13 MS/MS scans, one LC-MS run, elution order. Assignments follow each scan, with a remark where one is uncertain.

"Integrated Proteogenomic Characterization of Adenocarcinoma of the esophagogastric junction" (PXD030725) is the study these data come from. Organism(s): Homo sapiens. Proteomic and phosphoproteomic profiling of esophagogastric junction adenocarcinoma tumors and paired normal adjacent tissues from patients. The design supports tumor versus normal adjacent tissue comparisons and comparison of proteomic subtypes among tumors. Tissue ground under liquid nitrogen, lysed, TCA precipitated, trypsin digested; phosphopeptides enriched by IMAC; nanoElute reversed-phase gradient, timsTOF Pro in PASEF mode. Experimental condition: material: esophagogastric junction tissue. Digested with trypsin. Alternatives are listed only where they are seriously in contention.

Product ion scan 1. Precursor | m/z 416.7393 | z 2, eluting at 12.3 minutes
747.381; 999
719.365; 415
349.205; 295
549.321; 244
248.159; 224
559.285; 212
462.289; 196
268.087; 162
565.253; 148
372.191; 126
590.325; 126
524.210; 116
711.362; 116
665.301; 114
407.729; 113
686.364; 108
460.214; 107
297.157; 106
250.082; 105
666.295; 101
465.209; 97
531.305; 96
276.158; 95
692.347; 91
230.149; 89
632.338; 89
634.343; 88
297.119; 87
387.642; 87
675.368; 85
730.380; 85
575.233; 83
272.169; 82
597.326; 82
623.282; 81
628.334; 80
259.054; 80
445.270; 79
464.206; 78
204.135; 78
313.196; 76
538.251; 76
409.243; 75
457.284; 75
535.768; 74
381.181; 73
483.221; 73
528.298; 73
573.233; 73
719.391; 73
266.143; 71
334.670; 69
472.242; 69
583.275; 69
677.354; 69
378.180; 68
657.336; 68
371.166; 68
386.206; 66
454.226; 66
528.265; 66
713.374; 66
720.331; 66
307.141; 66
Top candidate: LT[Dehydrated]SSLTTK
Estimated probability: 45%
Lower-ranked matches: LTS[Dehydrated]SLTTK (40%)
Peak identities under the best match: 349.205 (y3); 549.321 (y5); 248.159 (y2); 462.289 (y4); 686.364 (b7); 531.305 (y5-H2O); 230.149 (y2-H2O); 719.391 (y7)

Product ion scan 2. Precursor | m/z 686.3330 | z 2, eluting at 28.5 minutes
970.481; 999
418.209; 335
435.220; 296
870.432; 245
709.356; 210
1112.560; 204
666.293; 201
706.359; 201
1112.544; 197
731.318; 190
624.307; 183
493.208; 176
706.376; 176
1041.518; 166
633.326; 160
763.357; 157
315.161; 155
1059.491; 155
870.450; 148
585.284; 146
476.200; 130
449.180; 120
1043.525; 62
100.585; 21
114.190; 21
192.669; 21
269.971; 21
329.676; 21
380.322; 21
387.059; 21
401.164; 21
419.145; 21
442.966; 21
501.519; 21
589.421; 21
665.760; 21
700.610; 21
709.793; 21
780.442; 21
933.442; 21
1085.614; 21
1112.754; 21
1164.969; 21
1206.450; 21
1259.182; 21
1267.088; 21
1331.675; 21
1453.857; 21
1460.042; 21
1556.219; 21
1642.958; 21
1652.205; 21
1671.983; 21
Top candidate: GAMAATYSALNSSK
Estimated probability: 60%
Peak identities: 970.481 (y9); 435.220 (y4); 1112.560 (y11); 666.293 (b7); 706.376 (y7); 1041.518 (y10)

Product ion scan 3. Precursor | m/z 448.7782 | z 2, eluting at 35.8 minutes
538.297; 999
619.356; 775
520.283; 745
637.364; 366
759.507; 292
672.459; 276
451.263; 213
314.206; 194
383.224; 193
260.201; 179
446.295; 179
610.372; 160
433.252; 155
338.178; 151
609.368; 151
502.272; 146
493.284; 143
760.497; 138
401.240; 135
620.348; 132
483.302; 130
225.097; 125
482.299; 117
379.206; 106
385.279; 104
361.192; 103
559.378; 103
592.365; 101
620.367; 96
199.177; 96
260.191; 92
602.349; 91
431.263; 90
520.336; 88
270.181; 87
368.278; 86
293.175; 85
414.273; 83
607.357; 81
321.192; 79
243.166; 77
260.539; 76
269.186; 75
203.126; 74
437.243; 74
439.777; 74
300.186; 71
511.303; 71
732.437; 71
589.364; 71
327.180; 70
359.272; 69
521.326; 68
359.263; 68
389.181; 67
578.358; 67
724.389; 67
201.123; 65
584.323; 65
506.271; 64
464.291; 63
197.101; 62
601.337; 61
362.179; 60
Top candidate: HSILSVLK
Estimated probability: 99%
Precursor mass error: -8.1 ppm
Intensity explained: 54%
Bond coverage: 5 of 7
Protein: NAD(P)H-hydrate epimerase (NAXE, Q8NCW5)
Position in protein: 201-208
Order not fixed by the main ion series: H1-S2, L7-K8
Peak identities: 538.297 (b5); 619.356 (b6-H2O); 520.283 (b5-H2O); 637.364 (b6); 672.459 (y6); 451.263 (b4); 314.206 (int(SIL)); 446.295 (y4); 433.252 (b4-H2O); 338.178 (b3); 609.368 (a6); 401.240 (int(SILS)); 225.097 (b2); 559.378 (y5); 260.191 (y2); 243.166 (y2-NH3); 439.777 (prec-H2O++); 732.437 (b7-H2O); 359.263 (y3); 201.123 (int(SI)); 197.101 (a2)

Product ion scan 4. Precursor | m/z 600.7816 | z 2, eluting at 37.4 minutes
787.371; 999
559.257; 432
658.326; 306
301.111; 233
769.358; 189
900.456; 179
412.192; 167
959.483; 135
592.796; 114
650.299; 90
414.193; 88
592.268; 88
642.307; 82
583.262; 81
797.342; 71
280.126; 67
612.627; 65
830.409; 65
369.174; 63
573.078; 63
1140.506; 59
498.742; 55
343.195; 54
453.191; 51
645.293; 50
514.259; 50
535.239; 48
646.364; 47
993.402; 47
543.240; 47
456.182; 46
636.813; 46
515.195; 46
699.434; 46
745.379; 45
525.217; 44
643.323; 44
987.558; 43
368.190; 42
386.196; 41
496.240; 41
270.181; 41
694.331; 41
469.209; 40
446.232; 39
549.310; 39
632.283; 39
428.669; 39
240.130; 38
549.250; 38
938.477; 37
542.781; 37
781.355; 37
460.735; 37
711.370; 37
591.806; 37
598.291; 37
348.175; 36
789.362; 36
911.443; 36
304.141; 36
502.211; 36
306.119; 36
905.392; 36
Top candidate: ADNIEVFAQGH
Estimated probability: 99%
Precursor mass error: -7.0 ppm
Intensity explained: 53%
Bond coverage: 5 of 10
Protein: Tripeptidyl-peptidase 2 (TPP2, P29144)
Position in protein: 489-499
Order not fixed by the main ion series: A1-N3, A8-H11
Peak identities: 787.371 (y7); 559.257 (y5); 658.326 (y6); 301.111 (b3); 769.358 (y7-H2O); 900.456 (y8); 412.192 (y4); 414.193 (b4); 592.268 (prec-NH3++); 642.307 (b6); 498.742 (y9-H2O++); 543.240 (b5)

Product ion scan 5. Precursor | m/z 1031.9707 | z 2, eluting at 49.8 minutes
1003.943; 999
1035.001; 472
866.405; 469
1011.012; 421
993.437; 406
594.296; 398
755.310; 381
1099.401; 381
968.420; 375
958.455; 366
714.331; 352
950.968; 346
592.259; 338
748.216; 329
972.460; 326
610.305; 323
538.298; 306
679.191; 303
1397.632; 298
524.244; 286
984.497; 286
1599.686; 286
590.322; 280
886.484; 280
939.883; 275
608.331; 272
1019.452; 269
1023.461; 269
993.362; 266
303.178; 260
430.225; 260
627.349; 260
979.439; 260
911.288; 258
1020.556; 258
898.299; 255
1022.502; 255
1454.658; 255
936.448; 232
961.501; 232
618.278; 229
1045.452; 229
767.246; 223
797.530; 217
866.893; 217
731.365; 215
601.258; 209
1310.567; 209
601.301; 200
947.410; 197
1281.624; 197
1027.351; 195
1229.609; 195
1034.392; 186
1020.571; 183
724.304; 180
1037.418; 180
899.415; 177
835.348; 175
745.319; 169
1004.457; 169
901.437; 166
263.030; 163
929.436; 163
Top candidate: NAFYIGSYQQC[Carbamidomethyl]IN[Deamidated]EAQR
Estimated probability: 35%
Peak identities: 714.331 (y6-NH3); 1397.632 (y11); 1019.452 (y8); 1023.461 (prec-NH3++); 303.178 (y2); 1454.658 (y12); 618.278 (y5); 731.365 (y6); 601.258 (y5-NH3); 1310.567 (y10)

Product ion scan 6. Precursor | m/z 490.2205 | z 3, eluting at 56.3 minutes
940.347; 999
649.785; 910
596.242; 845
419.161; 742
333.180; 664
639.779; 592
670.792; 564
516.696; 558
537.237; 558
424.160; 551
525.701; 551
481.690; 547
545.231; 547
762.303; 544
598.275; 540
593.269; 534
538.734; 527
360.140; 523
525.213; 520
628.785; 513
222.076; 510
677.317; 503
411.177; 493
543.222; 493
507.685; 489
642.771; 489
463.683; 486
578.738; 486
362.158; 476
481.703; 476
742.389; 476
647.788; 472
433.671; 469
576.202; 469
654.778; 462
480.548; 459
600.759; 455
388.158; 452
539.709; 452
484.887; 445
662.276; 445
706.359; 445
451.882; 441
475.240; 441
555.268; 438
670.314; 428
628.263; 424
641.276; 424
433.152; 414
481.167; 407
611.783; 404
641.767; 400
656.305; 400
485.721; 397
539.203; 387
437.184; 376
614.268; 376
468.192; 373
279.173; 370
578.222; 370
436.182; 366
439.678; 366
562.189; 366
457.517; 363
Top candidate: DPDDHTVC[Carbamidomethyl]HLLF
Estimated probability: 55%
Peak identities: 940.347 (b8); 762.303 (b7-H2O); 628.785 (y10++); 677.317 (y11++); 539.709 (b9++ isotope); 451.882 (y11+++); 539.203 (b9++); 279.173 (y2); 562.189 (b5-H2O)

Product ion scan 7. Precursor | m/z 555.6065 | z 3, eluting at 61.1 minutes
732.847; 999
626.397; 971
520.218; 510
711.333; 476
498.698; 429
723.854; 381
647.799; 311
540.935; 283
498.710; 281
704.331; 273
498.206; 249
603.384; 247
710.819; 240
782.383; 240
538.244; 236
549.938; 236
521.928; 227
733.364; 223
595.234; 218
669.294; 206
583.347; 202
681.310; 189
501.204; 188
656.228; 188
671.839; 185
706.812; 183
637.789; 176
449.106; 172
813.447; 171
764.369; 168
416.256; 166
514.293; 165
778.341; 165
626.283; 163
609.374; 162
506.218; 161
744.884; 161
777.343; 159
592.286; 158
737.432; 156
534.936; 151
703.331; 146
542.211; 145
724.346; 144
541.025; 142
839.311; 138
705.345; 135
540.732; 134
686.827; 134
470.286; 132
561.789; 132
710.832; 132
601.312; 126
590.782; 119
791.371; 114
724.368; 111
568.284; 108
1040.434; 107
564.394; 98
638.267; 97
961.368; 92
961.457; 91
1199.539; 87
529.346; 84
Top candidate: TVGIDDLTGEPLIQR, carrying a calcium ion in place of two protons (+37.947 Da) at an undetermined site
Estimated probability: 90%
Protein: GTP:AMP phosphotransferase AK3, mitochondrial (AK3, Q9UIJ7)
Position in protein: 147-161
Peak identities: 732.847 (y13++); 626.397 (y5); 723.854 (y13-H2O++); 647.799 (y11++); 704.331 (y12++); 782.383 (y14++); 549.938 (prec-NH3+++); 521.928 (y14+++); 416.256 (y3); 609.374 (y5-NH3); 737.432 (y6-H2O); 724.346 (y13-NH3++); 529.346 (y4)

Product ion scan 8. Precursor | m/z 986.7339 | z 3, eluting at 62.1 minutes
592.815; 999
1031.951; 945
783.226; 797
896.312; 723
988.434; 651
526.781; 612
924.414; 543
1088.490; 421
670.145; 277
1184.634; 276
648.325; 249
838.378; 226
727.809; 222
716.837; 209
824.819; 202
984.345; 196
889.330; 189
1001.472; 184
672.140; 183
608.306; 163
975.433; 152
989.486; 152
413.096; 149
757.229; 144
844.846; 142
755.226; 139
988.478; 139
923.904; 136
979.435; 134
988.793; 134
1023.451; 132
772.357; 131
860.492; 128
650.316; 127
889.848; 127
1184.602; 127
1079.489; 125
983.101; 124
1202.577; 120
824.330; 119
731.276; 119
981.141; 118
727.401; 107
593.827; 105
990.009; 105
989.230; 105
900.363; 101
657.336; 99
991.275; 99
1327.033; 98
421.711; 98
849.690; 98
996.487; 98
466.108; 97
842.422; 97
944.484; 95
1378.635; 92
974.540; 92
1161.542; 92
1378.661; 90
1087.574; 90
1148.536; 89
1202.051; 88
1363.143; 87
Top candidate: C[Trioxidation]EDC[Carbamidomethyl]GGLLSEGDNQGC[Carbamidomethyl]YPLDGHILC[Carbamidomethyl]K
Estimated probability: 40%
Peak identities: 1031.951 (y18++); 783.226 (b7); 896.312 (b8); 988.434 (y17++); 526.781 (y9++); 1088.490 (y19++); 670.145 (b6); 716.837 (y12++); 608.306 (y10++); 923.904 (y16++); 979.435 (y17-H2O++); 1023.451 (y18-NH3++); 772.357 (y13-NH3++); 1079.489 (y19-H2O++); 727.401 (y6); 421.711 (y7++); 842.422 (y7); 1202.051 (y22++)

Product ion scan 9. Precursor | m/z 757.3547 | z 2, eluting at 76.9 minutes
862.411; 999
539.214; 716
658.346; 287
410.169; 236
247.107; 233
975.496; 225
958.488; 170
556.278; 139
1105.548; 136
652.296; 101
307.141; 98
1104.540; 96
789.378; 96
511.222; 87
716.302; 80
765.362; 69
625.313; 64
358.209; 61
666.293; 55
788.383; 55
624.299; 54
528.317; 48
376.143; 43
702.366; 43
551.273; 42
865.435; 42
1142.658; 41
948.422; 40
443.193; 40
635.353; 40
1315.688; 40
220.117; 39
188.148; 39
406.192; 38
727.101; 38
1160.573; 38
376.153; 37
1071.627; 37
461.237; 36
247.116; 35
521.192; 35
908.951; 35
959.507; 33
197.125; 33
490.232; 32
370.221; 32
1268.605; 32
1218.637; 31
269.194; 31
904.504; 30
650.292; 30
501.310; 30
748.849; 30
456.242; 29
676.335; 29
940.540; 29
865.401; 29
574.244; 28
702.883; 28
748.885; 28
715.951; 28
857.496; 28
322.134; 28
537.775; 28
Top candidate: [Delta:H(2)C(2)]-YGYEIPVDMLC[Carbamidomethyl]K
Estimated probability: 90%
Precursor mass error: -2.9 ppm
Intensity explained: 55%
Bond coverage: 7 of 11
Protein: Proteasome subunit alpha type-6 (PSMA6, P60900)
Position in protein: 105-116
Order not fixed by the main ion series: Y1-G2, D8-L10, C11-K12
Peak identities: 862.411 (y7); 539.214 (b4); 410.169 (b3); 247.107 (b2); 975.496 (y8); 556.278 (int(PVDML)); 652.296 (b5); 307.141 (y2); 1104.540 (y9); 765.362 (y6); 666.293 (y5); 624.299 (a5); 443.193 (int(PVDM))

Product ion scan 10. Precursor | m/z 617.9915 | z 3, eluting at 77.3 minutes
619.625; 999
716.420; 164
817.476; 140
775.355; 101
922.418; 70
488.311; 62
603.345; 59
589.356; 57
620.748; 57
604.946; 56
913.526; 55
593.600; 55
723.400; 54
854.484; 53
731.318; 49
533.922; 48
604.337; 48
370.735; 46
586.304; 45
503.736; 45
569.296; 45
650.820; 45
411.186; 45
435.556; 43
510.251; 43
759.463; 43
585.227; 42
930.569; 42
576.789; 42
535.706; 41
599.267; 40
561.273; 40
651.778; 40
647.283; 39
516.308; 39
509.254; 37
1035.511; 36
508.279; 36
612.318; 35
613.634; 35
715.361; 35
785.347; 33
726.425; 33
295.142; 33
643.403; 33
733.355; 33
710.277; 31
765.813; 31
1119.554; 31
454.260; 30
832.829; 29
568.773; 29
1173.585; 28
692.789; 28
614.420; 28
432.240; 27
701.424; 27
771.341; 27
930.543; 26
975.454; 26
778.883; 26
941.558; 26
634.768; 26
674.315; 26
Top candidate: FAAHGYGAFLTLSILDR
Estimated probability: 90%
Precursor mass error: -8.2 ppm
Intensity explained: 22%
Bond coverage: 7 of 16
Protein: Proteasome subunit beta type-2 (PSMB2, P49721)
Position in protein: 129-145
Order not fixed by the main ion series: F1-Y6, G7-A8, I14-R17
Peak identities: 716.420 (y6); 817.476 (y7); 775.355 (b8); 922.418 (b9); 603.345 (y5); 913.526 (y8-NH3); 930.569 (y8); 647.283 (b6); 516.308 (y4); 509.254 (b10-H2O++); 1035.511 (b10); 612.318 (prec-NH3+++); 568.773 (b11++)

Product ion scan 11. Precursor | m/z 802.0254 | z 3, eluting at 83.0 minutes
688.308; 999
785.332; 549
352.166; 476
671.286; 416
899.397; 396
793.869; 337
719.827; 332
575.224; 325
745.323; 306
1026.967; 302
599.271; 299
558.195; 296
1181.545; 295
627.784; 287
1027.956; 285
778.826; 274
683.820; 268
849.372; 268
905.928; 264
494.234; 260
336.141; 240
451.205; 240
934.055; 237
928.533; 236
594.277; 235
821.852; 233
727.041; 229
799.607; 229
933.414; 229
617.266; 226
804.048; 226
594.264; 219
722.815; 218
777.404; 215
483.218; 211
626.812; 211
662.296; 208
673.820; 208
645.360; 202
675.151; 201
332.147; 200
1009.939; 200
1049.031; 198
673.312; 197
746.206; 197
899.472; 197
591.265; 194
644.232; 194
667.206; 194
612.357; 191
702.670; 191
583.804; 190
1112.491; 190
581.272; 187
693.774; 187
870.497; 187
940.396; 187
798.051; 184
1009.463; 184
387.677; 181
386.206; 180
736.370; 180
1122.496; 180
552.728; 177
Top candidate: QQSAC[Carbamidomethyl]IGGPPNAC[Carbamidomethyl]LDQLQNWF
Estimated probability: 90%
Precursor mass error: -8.0 ppm
Intensity explained: 28%
Bond coverage: 7 of 20
Protein: Signal transducer and activator of transcription 1-alpha/beta (STAT1, P42224)
Position in protein: 243-263
Order not fixed by the main ion series: Q1-C5, G8-P9, P10-A12, C13-L17, Q18-N19, W20-F21
Peak identities: 688.308 (b6); 785.332 (b8-NH3); 352.166 (y2); 671.286 (b6-NH3); 899.397 (b9); 575.224 (b5); 745.323 (b7); 558.195 (b5-NH3); 1181.545 (b12); 933.414 (y7-NH3); 594.264 (y4)

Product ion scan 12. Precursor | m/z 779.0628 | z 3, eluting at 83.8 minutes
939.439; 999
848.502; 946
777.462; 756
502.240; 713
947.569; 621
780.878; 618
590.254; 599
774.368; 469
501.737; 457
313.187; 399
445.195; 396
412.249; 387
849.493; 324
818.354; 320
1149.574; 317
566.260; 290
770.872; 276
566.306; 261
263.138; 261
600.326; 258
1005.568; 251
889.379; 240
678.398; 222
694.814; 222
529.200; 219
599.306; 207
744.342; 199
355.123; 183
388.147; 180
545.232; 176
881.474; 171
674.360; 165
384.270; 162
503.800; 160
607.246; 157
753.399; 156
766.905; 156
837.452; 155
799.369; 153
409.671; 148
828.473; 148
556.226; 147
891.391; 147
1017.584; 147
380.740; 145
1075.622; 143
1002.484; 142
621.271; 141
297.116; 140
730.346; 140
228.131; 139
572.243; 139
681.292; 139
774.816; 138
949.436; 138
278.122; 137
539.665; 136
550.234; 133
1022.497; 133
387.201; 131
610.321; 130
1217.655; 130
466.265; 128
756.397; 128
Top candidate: [Delta:H(2)C(2)]-QGQYSPMAIEEQVAVIYAGVR
Estimated probability: 35%
Peak identities: 848.502 (y8); 777.462 (y7); 947.569 (y9); 590.254 (b5); 818.354 (b7); 889.379 (b8); 678.398 (y6); 1075.622 (y10); 1002.484 (b9); 572.243 (b5-H2O)

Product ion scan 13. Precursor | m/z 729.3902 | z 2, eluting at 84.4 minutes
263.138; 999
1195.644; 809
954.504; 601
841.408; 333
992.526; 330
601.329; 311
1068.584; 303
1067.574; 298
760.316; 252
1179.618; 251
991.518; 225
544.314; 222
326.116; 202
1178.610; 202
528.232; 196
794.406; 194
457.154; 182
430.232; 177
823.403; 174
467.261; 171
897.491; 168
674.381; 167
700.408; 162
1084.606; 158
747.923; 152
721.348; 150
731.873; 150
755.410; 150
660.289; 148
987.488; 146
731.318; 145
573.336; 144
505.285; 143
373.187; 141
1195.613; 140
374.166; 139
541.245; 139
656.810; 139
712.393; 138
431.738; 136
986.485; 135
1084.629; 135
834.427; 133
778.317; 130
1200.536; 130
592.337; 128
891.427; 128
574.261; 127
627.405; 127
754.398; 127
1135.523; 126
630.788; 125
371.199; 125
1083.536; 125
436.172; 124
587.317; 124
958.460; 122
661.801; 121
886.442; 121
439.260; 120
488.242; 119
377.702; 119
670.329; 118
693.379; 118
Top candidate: GPNVVGPYGLLQPF
Estimated probability: 85%
Precursor mass error: -3.8 ppm
Intensity explained: 39%
Bond coverage: 6 of 13
Protein: NADH-ubiquinone oxidoreductase chain 1 (MT-ND1, P03886)
Position in protein: 36-49
Order not fixed by the main ion series: G1-V5, G6-Y8, P13-F14
Peak identities: 263.138 (y2); 1195.644 (b12); 954.504 (b10); 841.408 (b9); 1068.584 (b11 isotope); 1067.574 (b11); 1179.618 (b12-NH3 isotope); 991.518 (y9); 1178.610 (b12-NH3); 823.403 (b9-H2O); 467.261 (b5); 674.381 (y6); 373.187 (y3-H2O); 374.166 (y3-NH3)